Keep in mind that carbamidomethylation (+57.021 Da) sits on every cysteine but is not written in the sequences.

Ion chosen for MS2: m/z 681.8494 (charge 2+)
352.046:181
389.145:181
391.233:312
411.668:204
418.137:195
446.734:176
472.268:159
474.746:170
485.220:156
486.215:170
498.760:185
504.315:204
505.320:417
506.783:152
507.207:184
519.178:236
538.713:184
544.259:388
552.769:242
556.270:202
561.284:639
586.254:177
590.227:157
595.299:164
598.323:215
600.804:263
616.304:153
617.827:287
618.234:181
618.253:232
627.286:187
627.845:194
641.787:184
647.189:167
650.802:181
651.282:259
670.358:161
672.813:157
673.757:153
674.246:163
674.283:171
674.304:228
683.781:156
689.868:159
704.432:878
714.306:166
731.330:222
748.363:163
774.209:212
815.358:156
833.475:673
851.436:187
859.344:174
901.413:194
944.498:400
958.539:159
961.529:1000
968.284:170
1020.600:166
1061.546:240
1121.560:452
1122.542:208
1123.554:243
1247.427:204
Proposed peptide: GALCQETVLMIK
How sure: near certain, 99%
Not ruled out: nothing close
Modifications: only the fixed ones
Molecular formula: C58H103N15O18S2
Theoretical neutral mass: 1361.7047 Da
Bond coverage: 7 of 11
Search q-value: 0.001
Order not fixed by the main ion series: G1-A2, T7-V8, M10-K12
Peak identities:
- 961.53: y8
- 704.43: y6
- 833.48: y7
- 561.28: y9(2+)
- 1121.56: y9
- 944.50: y8-17
- 391.23: y3
- 617.83: y10(2+)
- 552.77: y9-17(2+)
- 504.32: y4
- 418.14: int(CQE)
- 472.27: y8-18(2+)

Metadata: Sample conditions: organism: Macaca fascicularis; material: sperm. The digestion used trypsin. Analysis was carried out on timsTOF Pro.